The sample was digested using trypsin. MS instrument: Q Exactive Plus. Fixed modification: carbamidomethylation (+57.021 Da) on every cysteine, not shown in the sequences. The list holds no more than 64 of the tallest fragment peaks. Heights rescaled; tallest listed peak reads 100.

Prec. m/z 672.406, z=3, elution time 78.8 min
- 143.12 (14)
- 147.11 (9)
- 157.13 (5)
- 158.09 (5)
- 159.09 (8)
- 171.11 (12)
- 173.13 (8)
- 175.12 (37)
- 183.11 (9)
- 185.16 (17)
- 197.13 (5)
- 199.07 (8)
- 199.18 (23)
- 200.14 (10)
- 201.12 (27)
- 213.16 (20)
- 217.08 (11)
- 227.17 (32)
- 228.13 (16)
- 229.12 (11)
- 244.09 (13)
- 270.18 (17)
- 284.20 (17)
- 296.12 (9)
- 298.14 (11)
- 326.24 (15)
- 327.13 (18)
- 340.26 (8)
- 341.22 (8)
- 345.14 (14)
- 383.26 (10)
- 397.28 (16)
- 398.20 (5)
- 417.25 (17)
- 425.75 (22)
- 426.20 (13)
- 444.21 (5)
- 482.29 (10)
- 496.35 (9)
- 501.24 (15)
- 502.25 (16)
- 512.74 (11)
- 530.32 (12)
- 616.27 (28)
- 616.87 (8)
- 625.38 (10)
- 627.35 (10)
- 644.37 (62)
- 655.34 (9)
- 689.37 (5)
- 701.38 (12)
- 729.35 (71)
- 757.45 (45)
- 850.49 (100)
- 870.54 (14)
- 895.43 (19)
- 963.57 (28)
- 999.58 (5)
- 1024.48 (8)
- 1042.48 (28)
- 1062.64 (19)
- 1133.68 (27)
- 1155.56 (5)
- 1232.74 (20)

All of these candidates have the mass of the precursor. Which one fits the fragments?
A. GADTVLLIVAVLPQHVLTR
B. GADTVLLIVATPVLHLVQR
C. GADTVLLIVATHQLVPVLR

Option A, GADTVLLIVAVLPQHVLTR. Count the b and y ions that match: 13 for A, 8 for B and 8 for C.

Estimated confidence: firm, 99%
Peak assignments:
850.49: y7
175.12: y1
963.57: y8
1133.68: y10
425.75: y7++
1232.74: y11
1062.64: y9
327.13: b4-H2O
270.18: int. VAV
284.20: int. IVA
397.28: int. LIVA
326.24: int. VLL
345.14: b4
244.09: b3
426.20: b5-H2O
383.26: int. IVAV
482.29: y8++
625.38: y5
340.26: int. LLI
616.87: y11++
444.21: b5
158.09: y1-NH3